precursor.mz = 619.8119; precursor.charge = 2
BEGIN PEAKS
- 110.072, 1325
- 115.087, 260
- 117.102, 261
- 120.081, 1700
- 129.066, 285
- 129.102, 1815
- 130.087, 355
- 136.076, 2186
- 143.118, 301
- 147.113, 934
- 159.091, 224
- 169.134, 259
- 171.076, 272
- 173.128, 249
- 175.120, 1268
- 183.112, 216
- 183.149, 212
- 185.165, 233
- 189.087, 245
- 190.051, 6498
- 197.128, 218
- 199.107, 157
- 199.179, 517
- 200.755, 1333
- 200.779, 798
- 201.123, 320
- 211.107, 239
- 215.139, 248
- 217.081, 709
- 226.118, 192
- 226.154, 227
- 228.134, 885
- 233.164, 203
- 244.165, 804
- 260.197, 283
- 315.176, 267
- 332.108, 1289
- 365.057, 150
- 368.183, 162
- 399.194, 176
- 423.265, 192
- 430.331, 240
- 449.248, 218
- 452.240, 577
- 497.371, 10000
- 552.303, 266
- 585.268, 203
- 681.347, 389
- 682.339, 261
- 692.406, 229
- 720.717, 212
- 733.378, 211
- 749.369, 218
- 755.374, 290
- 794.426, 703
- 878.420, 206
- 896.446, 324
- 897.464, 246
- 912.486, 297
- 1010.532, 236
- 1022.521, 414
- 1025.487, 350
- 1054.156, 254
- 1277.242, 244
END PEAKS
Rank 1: TDDLIEEYLK 99%
Calculated monoisotopic mass: 1237.6078 Da
Mass error: +1.2 ppm
Explained intensity: 22%
Backbone bonds with an ion: 8 of 9
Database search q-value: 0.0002
Protein match: Abscission/NoCut checkpoint regulator (552088, A0A7M7RAJ9)
Location: 172-181
Organism: Apis mellifera
Order not shown by the fragments: T1-D2
Labelled peaks:
BEGIN PEAKS
- 110.072, 1325 none
- 115.087, 260 none
- 117.102, 261 none
- 120.081, 1700 none
- 129.066, 285 none
- 129.102, 1815 y1-18
- 130.087, 355 y1-17
- 136.076, 2186 imm Y
- 143.118, 301 none
- 147.113, 934 y1
- 159.091, 224 none
- 169.134, 259 none
- 171.076, 272 none
- 173.128, 249 none
- 175.120, 1268 none
- 183.112, 216 none
- 183.149, 212 none
- 185.165, 233 none
- 189.087, 245 a2
- 190.051, 6498 none
- 197.128, 218 none
- 199.107, 157 none
- 199.179, 517 none
- 200.755, 1333 none
- 200.779, 798 none
- 201.123, 320 none
- 211.107, 239 none
- 215.139, 248 none
- 217.081, 709 b2
- 226.118, 192 none
- 226.154, 227 none
- 228.134, 885 none
- 233.164, 203 none
- 244.165, 804 none
- 260.197, 283 y2
- 315.176, 267 none
- 332.108, 1289 b3
- 365.057, 150 none
- 368.183, 162 none
- 399.194, 176 none
- 423.265, 192 y3
- 430.331, 240 none
- 449.248, 218 none
- 452.240, 577 none
- 497.371, 10000 none
- 552.303, 266 y4
- 585.268, 203 none
- 681.347, 389 y5
- 682.339, 261 none
- 692.406, 229 none
- 720.717, 212 none
- 733.378, 211 none
- 749.369, 218 none
- 755.374, 290 none
- 794.426, 703 y6
- 878.420, 206 none
- 896.446, 324 none
- 897.464, 246 none
- 912.486, 297 none
- 1010.532, 236 none
- 1022.521, 414 y8
- 1025.487, 350 none
- 1054.156, 254 none
- 1277.242, 244 none
END PEAKS

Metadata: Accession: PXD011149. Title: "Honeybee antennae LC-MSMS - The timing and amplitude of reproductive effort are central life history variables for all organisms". Sample: Apis mellifera. Enzyme: trypsin. The instrument in this experiment was Q Exactive.